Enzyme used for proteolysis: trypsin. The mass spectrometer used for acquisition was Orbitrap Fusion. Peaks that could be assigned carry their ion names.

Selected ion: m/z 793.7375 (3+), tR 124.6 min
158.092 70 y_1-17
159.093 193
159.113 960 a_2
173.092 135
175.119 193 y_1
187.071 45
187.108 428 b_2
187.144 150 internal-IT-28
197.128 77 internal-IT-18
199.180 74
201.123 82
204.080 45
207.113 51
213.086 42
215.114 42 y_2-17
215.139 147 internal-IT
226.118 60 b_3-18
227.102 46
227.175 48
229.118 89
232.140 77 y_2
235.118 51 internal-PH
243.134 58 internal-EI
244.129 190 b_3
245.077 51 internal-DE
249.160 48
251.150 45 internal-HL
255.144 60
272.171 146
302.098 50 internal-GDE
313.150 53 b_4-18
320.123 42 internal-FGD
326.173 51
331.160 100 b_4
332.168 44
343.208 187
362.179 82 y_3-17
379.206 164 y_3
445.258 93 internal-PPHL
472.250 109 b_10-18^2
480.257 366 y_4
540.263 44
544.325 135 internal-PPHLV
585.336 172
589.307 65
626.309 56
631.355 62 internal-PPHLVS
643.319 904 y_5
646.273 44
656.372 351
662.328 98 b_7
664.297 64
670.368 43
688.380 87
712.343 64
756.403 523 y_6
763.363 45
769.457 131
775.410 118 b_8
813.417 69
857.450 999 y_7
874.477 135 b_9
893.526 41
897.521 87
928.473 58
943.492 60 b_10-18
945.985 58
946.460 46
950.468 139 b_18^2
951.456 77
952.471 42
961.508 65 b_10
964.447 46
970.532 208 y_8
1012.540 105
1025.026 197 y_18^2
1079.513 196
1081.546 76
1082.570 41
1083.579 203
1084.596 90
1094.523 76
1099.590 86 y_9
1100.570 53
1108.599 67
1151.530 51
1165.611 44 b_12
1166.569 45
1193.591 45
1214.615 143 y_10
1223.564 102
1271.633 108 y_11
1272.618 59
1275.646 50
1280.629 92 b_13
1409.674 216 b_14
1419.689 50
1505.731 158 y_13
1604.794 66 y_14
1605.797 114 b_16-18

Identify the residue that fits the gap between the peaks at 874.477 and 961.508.
A residue mass of 87.032, that of serine (S), matches the observed gap of 87.031.

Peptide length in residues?
A total of 22 residues.

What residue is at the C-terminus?
It is arginine (R).

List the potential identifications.
1. SVGSPPHLVSFGDEITLYTFGR	99%

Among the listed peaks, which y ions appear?
y1, y2, y3, y4, y5, y6, y7, y8, y9, y10, y11, y13, y14 and y18.

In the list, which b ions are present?
b2, b3, b4, b7, b8, b9, b10, b12, b13, b14 and b18.

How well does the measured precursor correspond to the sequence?
The deviation from the calculated m/z of 793.7375 is 0.0 ppm.